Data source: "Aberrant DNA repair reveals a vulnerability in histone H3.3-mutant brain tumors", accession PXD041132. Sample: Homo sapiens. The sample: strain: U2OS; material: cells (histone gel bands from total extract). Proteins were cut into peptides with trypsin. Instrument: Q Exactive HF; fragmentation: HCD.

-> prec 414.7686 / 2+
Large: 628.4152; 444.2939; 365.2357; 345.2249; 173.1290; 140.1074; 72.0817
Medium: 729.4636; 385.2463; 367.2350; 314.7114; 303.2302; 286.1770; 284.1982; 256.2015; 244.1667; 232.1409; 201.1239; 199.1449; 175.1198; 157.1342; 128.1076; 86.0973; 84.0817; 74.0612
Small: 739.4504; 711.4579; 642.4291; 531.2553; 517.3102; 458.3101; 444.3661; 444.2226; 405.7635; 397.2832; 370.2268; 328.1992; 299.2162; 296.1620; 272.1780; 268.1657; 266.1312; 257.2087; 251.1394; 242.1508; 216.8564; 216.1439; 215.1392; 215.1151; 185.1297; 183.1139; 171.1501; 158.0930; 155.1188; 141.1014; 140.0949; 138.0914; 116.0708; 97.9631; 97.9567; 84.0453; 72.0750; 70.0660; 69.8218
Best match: VTK[Propionyl]VLGR
Certainty: strong
Modified residues: propionylation on K3; Molecular formula: C37H69N11O10; Mass error: -0.3 ppm; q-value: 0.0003; Protein: Small ribosomal subunit protein eS28 (RPS28, P62857); Location: 14-20; Species: Homo sapiens; Neutral mass: 827.523 Da
Assignments:
ion	m/z
V immonium	72.0817
T immonium	74.0612
L/I immonium	86.0973
y1-NH3	158.0930
a2	173.1290
y1	175.1198
b2-H2O	183.1139
b2	201.1239
y2-NH3	215.1151
y2	232.1409
internal K[Propionyl]V-CO	256.2015
internal TK[Propionyl]-H2O	268.1657
internal K[Propionyl]V	284.1982
internal TK[Propionyl]	286.1770
y5++	314.7114
y3-NH3	328.1992
y3	345.2249
y6++	365.2357
b3-H2O	367.2350
b3	385.2463
internal K[Propionyl]VL	397.2832
parent-H2O++	405.7635
y4	444.2939
y5	628.4152
y6-H2O	711.4579
y6	729.4636